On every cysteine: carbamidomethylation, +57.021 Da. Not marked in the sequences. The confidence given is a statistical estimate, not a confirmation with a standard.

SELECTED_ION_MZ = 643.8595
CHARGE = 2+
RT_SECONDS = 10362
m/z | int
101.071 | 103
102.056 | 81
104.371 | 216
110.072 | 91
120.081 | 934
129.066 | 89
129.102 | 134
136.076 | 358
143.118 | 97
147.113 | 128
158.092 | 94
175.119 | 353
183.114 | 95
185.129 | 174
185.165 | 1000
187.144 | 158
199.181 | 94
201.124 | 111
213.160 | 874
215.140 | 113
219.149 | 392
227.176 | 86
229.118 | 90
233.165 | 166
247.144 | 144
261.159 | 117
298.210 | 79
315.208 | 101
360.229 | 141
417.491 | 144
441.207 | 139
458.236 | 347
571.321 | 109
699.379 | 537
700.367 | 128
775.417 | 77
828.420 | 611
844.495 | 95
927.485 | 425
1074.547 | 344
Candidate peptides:
1) VLFVEGALPGER (confidence 0.99)
Modified residues: none
Chemical formula: C59H95N15O17
Error: +1.1 ppm
Cleavages seen: 7 of 11
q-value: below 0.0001
Protein match: 23S rRNA (uracil(1939)-C(5))-methyltransferase RlmD (rlmD, Q7WI42)
Residues: 24-35
Order taken from the database: V1-L2, G6-A7, P9-E11
What each peak is:
175.119  y1
458.236  y4
571.321  y5
699.379  y7
828.420  y8
927.485  y9
213.160  b2
360.229  b3
158.092  y1-NH3
441.207  y4-NH3
185.165  a2
101.071  int. GA-CO
129.066  int. GA
185.129  int. AL
201.124  int. VE-CO
219.149  int. FV-CO
229.118  int. VE
233.165  int. LF-CO
247.144  int. FV
261.159  int. LF
102.056  E immonium
120.081  F immonium

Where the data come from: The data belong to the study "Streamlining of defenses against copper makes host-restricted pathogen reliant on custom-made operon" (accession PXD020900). Species sampled: Bordetella bronchiseptica. Conditions of this sample: material: cells; medium: Stainer-Scholte medium. Digestion of the proteins employed trypsin. Spectra from Q Exactive.